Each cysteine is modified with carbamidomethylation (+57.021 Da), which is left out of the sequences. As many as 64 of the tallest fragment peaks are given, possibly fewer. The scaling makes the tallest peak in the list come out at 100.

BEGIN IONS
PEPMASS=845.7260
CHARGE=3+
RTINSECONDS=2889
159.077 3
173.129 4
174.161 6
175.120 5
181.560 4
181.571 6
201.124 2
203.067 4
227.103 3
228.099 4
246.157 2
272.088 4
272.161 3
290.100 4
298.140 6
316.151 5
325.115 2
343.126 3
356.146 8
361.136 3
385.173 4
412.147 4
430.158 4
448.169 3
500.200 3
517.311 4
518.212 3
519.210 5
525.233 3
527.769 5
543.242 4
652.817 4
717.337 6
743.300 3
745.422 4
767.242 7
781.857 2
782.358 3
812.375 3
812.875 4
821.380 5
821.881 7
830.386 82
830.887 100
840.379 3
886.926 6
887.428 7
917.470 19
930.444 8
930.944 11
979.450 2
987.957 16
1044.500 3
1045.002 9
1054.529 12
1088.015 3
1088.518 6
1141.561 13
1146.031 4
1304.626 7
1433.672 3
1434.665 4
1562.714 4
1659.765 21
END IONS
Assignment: GTSDSLDSIPEEYSHGDEVK(ac)TAR [confident, 99%]
Formula: C105H163N29O44; Calculated mass: 2534.1409 Da; Mass error: +6.0 ppm; Species: Saccharomyces cerevisiae; Neutral mass: 2534.156 Da; Order not shown by the fragments: G1-T2, S3-D4, G16-D17, E18-V19, K20-T21
Marked peaks:
175.12 y1
246.16 y2
517.31 y4
745.42 y6
917.47 y8
1054.53 y9
527.77 y9++
1141.56 y10
1304.63 y11
652.82 y11++
1433.67 y12
717.34 y12++
1562.71 y13
781.86 y13++
1659.77 y14
830.39 y14++
886.93 y15++
930.44 y16++
987.96 y17++
1044.50 y18++
1088.02 y19++
159.08 b2
361.14 b4
448.17 b5
821.38 y14-H2O++
979.45 y17-NH3++
228.10 b3-H2O
343.13 b4-H2O
430.16 b5-H2O
543.24 b6-H2O
173.13 internal SL-CO
201.12 internal SL
203.07 internal SD
227.10 internal PE
272.09 internal SDS-H2O
272.16 internal K(ac)T
290.10 internal SDS
298.14 internal DSL-H2O
316.15 internal DSL
356.15 internal PEE
519.21 internal PEEY
743.30 internal PEEYSH
782.36 y13++ isotope
821.88 y14-H2O++ isotope
830.89 y14++ isotope
887.43 y15++ isotope
930.94 y16++ isotope
1088.52 y19++ isotope
1434.67 y12 isotope

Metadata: Species sampled: Saccharomyces cerevisiae. The sample: material: cells; medium: medium lacking leucine and uracil. Enzymatic digestion was performed using trypsin. Instrument = Orbitrap Eclipse; fragmentation = HCD.